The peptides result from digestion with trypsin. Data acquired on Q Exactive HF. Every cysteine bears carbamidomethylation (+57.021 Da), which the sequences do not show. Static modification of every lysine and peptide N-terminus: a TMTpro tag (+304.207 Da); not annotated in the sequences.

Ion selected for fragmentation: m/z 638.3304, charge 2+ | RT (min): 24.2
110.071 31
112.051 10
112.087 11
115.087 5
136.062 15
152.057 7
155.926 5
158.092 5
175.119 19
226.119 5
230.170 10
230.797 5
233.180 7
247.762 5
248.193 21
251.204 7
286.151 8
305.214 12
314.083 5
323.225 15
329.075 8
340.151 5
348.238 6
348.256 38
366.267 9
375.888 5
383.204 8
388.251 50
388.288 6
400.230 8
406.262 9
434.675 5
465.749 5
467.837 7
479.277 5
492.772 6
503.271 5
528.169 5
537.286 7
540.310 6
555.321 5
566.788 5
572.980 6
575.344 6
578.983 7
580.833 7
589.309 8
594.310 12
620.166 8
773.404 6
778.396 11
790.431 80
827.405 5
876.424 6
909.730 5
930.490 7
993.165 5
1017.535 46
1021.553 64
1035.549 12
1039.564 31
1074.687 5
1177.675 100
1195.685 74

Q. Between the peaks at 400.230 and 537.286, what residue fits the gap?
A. Peak-to-peak difference 137.056; matches histidine (H), residue mass 137.059.

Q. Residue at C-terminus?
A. The residue is arginine (R).

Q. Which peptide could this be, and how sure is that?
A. T[+79.9663]PVGHPQR, 99%

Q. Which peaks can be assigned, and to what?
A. 110.071 [imm H], 112.087 [imm R-NH3], 158.092 [y1-NH3], 175.119 [y1], 286.151 [y2-NH3], 305.214 [tag ion], 383.204 [y3-NH3], 400.230 [y3], 537.286 [y4], 594.310 [y5], 773.404 [y7-NH3], 790.431 [y7], 876.424 [b5]

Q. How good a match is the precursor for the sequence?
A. m/z calculated: 638.3301. Resulting error: +0.4 ppm.

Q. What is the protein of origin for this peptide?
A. KIAA1671 homolog (Kiaa1671, A0A0G2JZ88), residues 1677 to 1684.

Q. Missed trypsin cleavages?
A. No.